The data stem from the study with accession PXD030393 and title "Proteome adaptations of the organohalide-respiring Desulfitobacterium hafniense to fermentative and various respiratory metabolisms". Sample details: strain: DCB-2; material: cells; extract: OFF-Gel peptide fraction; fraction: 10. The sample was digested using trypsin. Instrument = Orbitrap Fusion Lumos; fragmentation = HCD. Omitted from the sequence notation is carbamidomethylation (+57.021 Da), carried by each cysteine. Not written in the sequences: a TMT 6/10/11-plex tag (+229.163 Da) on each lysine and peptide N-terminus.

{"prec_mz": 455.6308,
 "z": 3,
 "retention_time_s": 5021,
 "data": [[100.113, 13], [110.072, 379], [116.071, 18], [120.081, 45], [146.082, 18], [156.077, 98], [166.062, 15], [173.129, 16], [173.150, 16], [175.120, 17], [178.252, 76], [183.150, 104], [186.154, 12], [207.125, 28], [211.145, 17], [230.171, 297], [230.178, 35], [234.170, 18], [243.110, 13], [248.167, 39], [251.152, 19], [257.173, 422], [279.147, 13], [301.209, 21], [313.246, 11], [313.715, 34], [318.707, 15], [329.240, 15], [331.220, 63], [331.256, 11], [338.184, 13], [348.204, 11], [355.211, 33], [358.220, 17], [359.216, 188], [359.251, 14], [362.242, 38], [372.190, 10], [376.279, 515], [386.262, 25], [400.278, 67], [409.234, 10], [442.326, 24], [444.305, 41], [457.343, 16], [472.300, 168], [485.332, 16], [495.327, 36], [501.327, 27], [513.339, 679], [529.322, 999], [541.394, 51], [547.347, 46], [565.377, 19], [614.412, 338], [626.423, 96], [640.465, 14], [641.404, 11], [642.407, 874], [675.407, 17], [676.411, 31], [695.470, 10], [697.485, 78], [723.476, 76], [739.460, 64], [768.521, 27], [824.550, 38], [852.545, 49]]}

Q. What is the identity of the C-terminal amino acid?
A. Lysine, i.e. K.

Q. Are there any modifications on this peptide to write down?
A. Negative.

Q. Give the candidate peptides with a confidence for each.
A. ELGLPIHK [99%]

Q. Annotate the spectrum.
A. 529.32 b(3); 642.41 b(4); 513.34 y(2); 376.28 y(1); 257.17 y(2)(2+); 110.07 imm H; 614.41 a(4); 230.17 tag ion; 359.22 b(1); 472.30 b(2); 183.15 LP-28 internal; 626.42 y(3); 723.48 y(4); 739.46 b(5); 331.22 a(1); 852.55 b(6); 444.31 a(2); 362.24 y(4)(2+); 824.55 a(6); 495.33 y(7)-17(2+); 313.72 y(3)(2+); 501.33 a(3); 251.15 IH internal; 211.15 LP internal; 359.25 y(1)-17; 348.20 PIH internal

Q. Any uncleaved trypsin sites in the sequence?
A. No.

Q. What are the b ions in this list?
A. b1, b2, b3, b4, b5 and b6.